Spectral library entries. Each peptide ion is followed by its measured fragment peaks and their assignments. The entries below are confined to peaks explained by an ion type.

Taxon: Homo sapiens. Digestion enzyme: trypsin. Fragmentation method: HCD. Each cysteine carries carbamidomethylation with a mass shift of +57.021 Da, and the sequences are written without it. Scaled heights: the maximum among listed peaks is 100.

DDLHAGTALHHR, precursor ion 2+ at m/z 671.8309
110.072	100	imm H
175.119	29	y1
223.155	3	internal LH-CO
251.150	11	internal LH
275.125	3	internal HH
312.177	12	y2
449.236	12	y3
453.209	15	a4
481.203	32	b4
500.264	50	y9^2+
524.246	4	a5
552.240	27	b5
556.807	42	y10^2+
562.319	7	y4
609.262	7	b6
614.320	14	y11^2+
633.357	12	y5
662.828	20	p-H2O^2+
710.310	3	b7
734.404	9	y6
781.346	8	b8
791.427	71	y7
862.463	77	y8
894.430	7	b9
999.523	11	y9
1031.492	4	b10
1168.545	7	b11
Confidence: 0.99

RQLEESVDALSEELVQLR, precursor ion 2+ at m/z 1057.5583
112.087	7	imm R-NH3
157.108	19	y1-H2O
158.092	6	y1-NH3
175.119	31	y1
259.092	4	internal EE
271.175	5	y2-NH3
285.166	5	b2
288.202	6	y2
346.125	5	internal EES
381.223	6	b3-NH3
399.233	8	y3-NH3
416.260	8	y3
459.208	5	internal LEES
499.300	4	a4
510.267	4	b4-NH3
514.752	4	b9^2+
515.329	4	y4
527.292	19	b4
628.343	4	a5
628.413	23	y5
639.310	4	b5-NH3
656.334	17	b5
726.342	4	b6-NH3
743.853	6	b13^2+
744.352	8	b13^2+ isotope
757.455	18	y6
814.439	4	a7
842.431	7	b7
886.493	4	y7
940.434	15	b8-NH3
957.461	95	b8
973.530	9	y8
1028.499	10	b9
1048.550	20	p-H2O^2+
1049.045	100	p-NH3^2+
1086.616	5	y9
1141.580	12	b10
1157.649	94	y10
1272.682	11	y11
1357.657	11	b12
1371.745	4	y12
1458.777	13	y13
1486.699	14	b13
1587.821	8	y14
1588.819	11	y14 isotope
1599.796	6	b14
1698.855	8	b15
1699.850	9	b15 isotope
1939.993	4	b17
1940.989	8	y17-NH3
1958.000	5	y17
1958.993	6	y17 isotope
Confidence: 0.99

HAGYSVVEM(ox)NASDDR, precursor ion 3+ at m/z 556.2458
110.072	13	imm H
175.120	29	y1
181.109	5	a2
201.124	3	internal VE-CO
209.104	28	b2
229.119	10	internal VE
259.076	16	internal EM(ox)-H2O
262.086	8	internal M(ox)N
266.125	4	b3
273.122	3	y2-NH3
277.086	10	internal EM(ox)
290.147	72	y2
357.683	5	b7^2+
373.119	11	internal EM(ox)N-H2O
376.156	4	internal VEM(ox)
388.145	3	y3-NH3
391.129	3	internal EM(ox)N
405.174	13	y3
412.665	3	y7^2+
429.191	15	b4
492.207	74	y4
498.212	26	b5-H2O
516.223	32	b5
534.914	8	p-CH4SO^3+
563.244	43	y5
579.263	3	b11-H2O^2+
587.296	23	a6
597.281	53	b6-H2O
615.291	100	b6
660.260	18	y6-NH3
677.288	62	y6
686.364	12	a7
696.345	7	b7-H2O
714.361	48	b7
760.320	21	y7-CH4SO
807.300	4	y7-NH3
824.322	29	y7
843.401	29	b8
889.367	27	y8-CH4SO
935.359	9	y8-H2O
936.347	10	y8-NH3
953.366	29	y8
988.432	3	y9-CH4SO
990.439	4	b9
1052.428	4	y9
Confidence: 0.99